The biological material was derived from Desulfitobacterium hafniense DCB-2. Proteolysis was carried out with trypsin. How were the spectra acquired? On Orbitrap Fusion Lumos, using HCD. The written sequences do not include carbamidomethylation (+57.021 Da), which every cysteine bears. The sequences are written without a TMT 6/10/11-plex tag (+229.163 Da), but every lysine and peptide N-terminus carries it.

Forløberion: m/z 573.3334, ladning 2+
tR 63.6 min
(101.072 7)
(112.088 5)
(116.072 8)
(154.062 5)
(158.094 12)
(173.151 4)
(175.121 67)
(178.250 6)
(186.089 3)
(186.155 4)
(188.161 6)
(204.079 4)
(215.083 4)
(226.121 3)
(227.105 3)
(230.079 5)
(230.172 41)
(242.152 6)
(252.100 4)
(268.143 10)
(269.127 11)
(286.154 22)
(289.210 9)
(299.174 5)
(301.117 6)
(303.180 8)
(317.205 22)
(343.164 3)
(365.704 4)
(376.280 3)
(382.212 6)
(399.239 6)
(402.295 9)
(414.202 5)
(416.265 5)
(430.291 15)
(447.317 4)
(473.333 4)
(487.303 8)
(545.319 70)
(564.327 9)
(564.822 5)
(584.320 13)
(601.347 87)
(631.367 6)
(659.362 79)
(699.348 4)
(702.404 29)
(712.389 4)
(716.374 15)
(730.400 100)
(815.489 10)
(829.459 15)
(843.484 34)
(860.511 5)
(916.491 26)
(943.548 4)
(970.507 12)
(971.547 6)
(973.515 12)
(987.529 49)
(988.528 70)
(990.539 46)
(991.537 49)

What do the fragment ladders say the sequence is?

From precursor m/z 573.3334 and charge 2+, the neutral mass comes to 1144.652 Da.

The y-ion series, read from the C-terminus, with a start of 19.018 (water plus a proton):
y1 175.121: +156.103 = R
y2 303.180: +128.059 = Q
y3 416.265: +113.085 = L/I
y4 487.303: +71.038 = A
y5 601.347: +114.044 = N
y6 716.374: +115.027 = D
y7 829.459: +113.085 = L/I
From the last y ion up to MH+: 316.20 = S with the terminal +229.16

b series, reading in from the N-terminus, initial value a proton (1.007):
b1 317.205: +316.198 = S with the terminal +229.16
b2 430.291: +113.086 = L/I
b3 545.319: +115.028 = D
b4 659.362: +114.043 = N
b5 730.400: +71.038 = A
b6 843.484: +113.084 = L/I
b7 971.547: +128.063 = Q
The whole peptide (MH+ - H2O) lies 156.10 above the last b ion, matching R

The matching peptide is SIDNALQR; 1144.640 Da is its calculated mass. The masses do not tell L from I, so that choice is not read from the ladders.

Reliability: 0.99
What each peak is: 101.072 (Imm-Q) | 112.088 (Imm-R-NH3) | 158.094 (y1-NH3) | 175.121 (y1) | 186.089 (int(NA)) | 230.079 (int(DN)) | 230.172 (cleaved tag) | 242.152 (int(LQ)) | 286.154 (y2-NH3) | 289.210 (a1) | 299.174 (int(NAL)) | 301.117 (int(DNA)) | 303.180 (y2) | 317.205 (b1) | 343.164 (int(IDN)) | 399.239 (y3-NH3) | 402.295 (a2) | 414.202 (int(IDNA)) | 416.265 (y3) | 430.291 (b2) | 487.303 (y4) | 545.319 (b3) | 564.327 (prec-H2O^2+) | 564.822 (prec-NH3^2+) | 584.320 (y5-NH3) | 601.347 (y5) | 631.367 (a4) | 659.362 (b4) | 699.348 (y6-NH3) | 702.404 (a5) | 712.389 (b5-H2O) | 716.374 (y6) | 730.400 (b5) | 815.489 (a6) | 829.459 (y7) | 843.484 (b6) | 943.548 (a7) | 971.547 (b7)